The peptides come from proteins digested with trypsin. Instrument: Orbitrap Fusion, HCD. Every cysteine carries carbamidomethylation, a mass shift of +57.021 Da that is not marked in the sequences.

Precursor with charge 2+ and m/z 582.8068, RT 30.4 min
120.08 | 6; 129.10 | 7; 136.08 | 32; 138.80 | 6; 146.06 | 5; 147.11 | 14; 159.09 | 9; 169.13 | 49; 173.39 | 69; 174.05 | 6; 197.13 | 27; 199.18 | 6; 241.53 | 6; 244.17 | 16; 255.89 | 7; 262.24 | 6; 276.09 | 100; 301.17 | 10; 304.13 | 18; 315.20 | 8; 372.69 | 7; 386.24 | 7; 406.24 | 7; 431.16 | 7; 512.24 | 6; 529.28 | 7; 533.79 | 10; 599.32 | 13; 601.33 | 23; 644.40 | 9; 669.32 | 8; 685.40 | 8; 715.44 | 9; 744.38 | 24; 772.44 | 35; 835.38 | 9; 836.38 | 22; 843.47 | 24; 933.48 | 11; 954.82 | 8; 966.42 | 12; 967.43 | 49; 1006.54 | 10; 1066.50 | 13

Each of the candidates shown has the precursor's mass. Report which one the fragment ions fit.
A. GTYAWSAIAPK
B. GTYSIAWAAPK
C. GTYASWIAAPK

GTYASWIAAPK, option C. Matched b and y ions per candidate: 6 for A, 6 for B and 8 for C.

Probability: 99%
What each peak is: 129.10 y1-H2O, 136.08 imm Y, 147.11 y1, 159.09 imm W, 244.17 y2, 304.13 b3-H2O, 315.20 y3, 386.24 y4, 685.40 y6, 772.44 y7, 843.47 y8, 1006.54 y9